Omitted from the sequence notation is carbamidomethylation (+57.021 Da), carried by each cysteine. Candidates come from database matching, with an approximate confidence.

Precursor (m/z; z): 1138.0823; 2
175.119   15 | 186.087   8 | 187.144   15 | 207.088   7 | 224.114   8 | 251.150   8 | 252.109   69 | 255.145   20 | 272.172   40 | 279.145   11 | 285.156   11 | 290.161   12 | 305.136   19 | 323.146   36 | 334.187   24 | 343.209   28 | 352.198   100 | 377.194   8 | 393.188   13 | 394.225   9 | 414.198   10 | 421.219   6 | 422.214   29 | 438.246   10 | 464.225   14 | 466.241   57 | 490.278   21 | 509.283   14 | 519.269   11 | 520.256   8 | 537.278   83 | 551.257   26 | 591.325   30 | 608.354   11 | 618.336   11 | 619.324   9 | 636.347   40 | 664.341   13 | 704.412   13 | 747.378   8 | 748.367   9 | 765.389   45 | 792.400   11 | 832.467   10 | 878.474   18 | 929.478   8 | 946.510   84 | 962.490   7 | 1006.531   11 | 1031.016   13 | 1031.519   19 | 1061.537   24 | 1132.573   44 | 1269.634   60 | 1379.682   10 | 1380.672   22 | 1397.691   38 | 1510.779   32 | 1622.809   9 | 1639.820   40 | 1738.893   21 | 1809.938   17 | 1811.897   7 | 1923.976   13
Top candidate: TIHNAVEIQHADNQLTFAPR
Chance of being right: 99%
Molecular formula: C99H155N31O31
Theoretical neutral mass: 2274.1505 Da
Intensity explained: 89%
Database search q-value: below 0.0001
Source protein: Large ribosomal subunit protein uL6 (rplF, B4F1J9)
Protein positions: 36-55
Protein's organism: Proteus mirabilis
Measured neutral mass: 2274.150 Da
Fragment matches:
mz,ion
175.119,y1
186.087,NA internal
187.144,a2
224.114,HN-CO internal
251.150,IH internal
252.109,HN internal
255.145,y2-NH3
272.172,y2
285.156,NAV internal
323.146,HNA internal
334.187,b3-H2O
343.209,y3
352.198,b3
414.198,NAVE internal
422.214,HNAV internal
438.246,a4
466.241,b4
490.278,y4
509.283,a5
519.269,b5-H2O
520.256,b5-NH3
537.278,b5
591.325,y5
608.354,a6
618.336,b6-H2O
619.324,b6-NH3
636.347,b6
704.412,y6
747.378,b7-H2O
748.367,b7-NH3
765.389,b7
832.467,y7
878.474,b8
929.478,y8-NH3
946.510,y8
962.490,y17^2
1006.531,b9
1031.016,y18^2
1031.519,y18^2 M+1
1061.537,y9
1132.573,y10
1269.634,y11
1379.682,y12-H2O
1380.672,y12-NH3
1397.691,y12
1510.779,y13
1639.820,y14
1738.893,y15
1809.938,y16
1923.976,y17

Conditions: The study's record names Candida albicans and Proteus mirabilis HI4320. Experimental condition: strain: HI4320; medium: KBM cell culture medium; treatment: none (unconditioned medium); time: 5 h. Protease: trypsin. Instrument of acquisition: Q Exactive HF.